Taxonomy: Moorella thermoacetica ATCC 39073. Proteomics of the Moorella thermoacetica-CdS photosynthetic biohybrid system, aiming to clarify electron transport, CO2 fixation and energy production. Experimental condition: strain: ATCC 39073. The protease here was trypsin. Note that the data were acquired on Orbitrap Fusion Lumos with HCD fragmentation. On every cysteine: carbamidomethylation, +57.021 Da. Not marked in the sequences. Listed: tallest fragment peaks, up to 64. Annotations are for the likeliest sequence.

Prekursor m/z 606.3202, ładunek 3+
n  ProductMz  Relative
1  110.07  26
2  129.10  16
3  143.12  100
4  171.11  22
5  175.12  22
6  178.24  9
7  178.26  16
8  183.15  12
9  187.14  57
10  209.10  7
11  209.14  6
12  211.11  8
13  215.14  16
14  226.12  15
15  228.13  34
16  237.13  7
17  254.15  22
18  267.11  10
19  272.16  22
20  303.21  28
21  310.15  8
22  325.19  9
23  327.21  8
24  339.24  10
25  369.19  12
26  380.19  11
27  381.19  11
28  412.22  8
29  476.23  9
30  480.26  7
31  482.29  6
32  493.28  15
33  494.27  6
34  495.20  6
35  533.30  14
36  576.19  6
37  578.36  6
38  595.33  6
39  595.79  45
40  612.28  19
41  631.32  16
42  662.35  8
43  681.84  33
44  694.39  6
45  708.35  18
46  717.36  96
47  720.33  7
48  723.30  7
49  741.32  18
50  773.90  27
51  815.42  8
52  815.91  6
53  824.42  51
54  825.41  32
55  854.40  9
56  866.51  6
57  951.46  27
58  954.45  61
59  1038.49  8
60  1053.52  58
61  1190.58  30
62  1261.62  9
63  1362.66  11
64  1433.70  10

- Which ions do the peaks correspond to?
  369.19 y3 | 612.28 y6 | 741.32 y7 | 854.40 y8 | 951.46 y9 | 476.23 y9++ | 1038.49 y10 | 1362.66 y13 | 681.84 y13++ | 228.13 b2 | 327.21 b3 | 866.51 b8 | 482.29 b9++ | 723.30 y7-H2O | 211.11 b2-NH3 | 110.07 imm(H)

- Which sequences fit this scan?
  VQVKPQVSPLEGGEHNV
Chance of being right: 90%
Alternative assignments: nothing close
Further peaks fit a co-eluting peptide: GITIATAHVEYETEKR [z=3] - 171.11 b2 | 175.12 y1 | 272.16 b3 | 303.21 y2 | 533.30 y4 | 662.35 y5 | 825.41 y6 | 954.45 y7 | 1053.52 y8 | 1190.58 y9 | 1261.62 y10 | 1433.70 y12